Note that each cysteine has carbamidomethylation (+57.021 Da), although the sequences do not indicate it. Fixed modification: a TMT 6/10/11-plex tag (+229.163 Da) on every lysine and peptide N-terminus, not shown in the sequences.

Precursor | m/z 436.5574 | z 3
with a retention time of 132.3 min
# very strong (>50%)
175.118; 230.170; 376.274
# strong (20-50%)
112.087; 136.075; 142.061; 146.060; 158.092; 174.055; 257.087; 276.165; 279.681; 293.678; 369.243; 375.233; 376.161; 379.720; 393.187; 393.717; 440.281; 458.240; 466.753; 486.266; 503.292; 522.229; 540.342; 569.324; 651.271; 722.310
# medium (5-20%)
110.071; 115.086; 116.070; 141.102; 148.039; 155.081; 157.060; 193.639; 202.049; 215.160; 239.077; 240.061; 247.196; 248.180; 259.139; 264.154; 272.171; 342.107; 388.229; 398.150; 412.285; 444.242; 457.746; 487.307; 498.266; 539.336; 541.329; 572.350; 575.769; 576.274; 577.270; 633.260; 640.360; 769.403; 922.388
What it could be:
1) RAEAEEW[Dioxidation]R: very likely
Molecular formula: C52[13C]4H87N16[15N]O19
Precursor error: +2.7 ppm
Matched intensity: 44%
Backbone bonds with an ion: 6 of 7
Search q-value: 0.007
Source protein: Uncharacterized protein (CHLRE_13g562250v5, A0A2K3CZ11)
Location: 1345-1352
Peak assignments: 112.087 immonium R-NH3, 158.092 y1-NH3, 175.118 y1, 193.639 b1++, 230.170 intact tag, 293.678 b3++, 376.161 y2-NH3, 393.187 y2, 393.717 b5++, 440.281 b2-NH3, 458.240 b6++, 522.229 y3, 569.324 b3-NH3, 633.260 y4-H2O, 640.360 b4-NH3, 651.271 y4, 722.310 y5, 769.403 b5-NH3, 922.388 y7

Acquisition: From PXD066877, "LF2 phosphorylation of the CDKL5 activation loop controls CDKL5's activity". Sample organism: Chlamydomonas reinhardtii. Recorded for this sample: method: TMT 6-plex, Q Exactive Plus. Cleaved with trypsin. Fragmentation type: HCD.